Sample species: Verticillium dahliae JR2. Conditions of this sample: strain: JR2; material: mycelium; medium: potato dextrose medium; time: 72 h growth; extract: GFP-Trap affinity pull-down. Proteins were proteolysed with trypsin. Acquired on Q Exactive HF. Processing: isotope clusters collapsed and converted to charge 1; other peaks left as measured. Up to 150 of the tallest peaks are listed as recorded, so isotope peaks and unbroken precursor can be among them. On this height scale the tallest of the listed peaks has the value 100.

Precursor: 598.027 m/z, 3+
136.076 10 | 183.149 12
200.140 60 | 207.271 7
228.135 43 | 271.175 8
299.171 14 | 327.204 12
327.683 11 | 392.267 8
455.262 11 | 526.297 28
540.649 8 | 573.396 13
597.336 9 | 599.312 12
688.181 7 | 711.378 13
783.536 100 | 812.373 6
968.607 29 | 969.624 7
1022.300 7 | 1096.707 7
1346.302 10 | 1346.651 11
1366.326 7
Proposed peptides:
- (+57.02)-AVVAGAAGGIGQPLSLLLK (40%)
Marked peaks:
200.14: a2
228.14: b2
299.17: IGQ internal
327.20: b3
392.27: y7²⁺
455.26: b5
526.30: b6
573.40: y5
711.38: b9
783.54: y7
968.61: y9